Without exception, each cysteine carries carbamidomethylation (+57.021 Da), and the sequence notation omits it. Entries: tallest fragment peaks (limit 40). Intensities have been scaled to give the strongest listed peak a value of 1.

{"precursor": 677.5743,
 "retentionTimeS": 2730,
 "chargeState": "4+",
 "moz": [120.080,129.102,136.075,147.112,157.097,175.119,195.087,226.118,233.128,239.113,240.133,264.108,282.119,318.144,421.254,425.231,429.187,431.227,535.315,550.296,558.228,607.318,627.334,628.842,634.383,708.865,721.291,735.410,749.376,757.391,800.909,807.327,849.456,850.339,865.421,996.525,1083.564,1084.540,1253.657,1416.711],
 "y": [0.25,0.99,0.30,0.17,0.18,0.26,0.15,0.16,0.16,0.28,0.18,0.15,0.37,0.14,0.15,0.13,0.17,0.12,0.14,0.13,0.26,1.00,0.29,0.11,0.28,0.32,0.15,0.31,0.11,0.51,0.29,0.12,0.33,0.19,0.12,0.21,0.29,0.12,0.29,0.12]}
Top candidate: (+43.01)-THFEYEKESPYGLSFNKGEVFR
Confidence in the match: 99%
Mods: carbamylation on the N-terminus
Explained intensity: 68%
Cleavages seen: 18 of 21
From protein: Tight junction protein 1 (TJP1, Q07157)
Residues the ladder does not order: T1-H2, G12-L13, V20-F21
Assignments:
m/z 120.080: Imm-F
m/z 136.075: Imm-Y
m/z 175.119: y1
m/z 264.108: b2-H2O
m/z 282.119: b2
m/z 318.144: internal PYG
m/z 421.254: y3
m/z 425.231: y7(2+)
m/z 429.187: b3
m/z 431.227: internal PYGL
m/z 550.296: y4
m/z 558.228: b4
m/z 607.318: y5
m/z 627.334: y11(2+)
m/z 708.865: y12(2+)
m/z 721.291: b5
m/z 735.410: y6
m/z 757.391: y13(2+)
m/z 800.909: y14(2+)
m/z 849.456: y7
m/z 850.339: b6
m/z 865.421: y15(2+)
m/z 996.525: y8
m/z 1083.564: y9
m/z 1253.657: y11
m/z 1416.711: y12

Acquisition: Origin (species): Homo sapiens. Sample details: clinical group: histologically normal; time: fetal; material: testis; extract: basic reversed-phase peptide fractionation; method: basic reversed-phase fractionation, LTQ Orbitrap Elite; fraction: 08. Enzyme used for proteolysis: trypsin. Fragmentation type: HCD.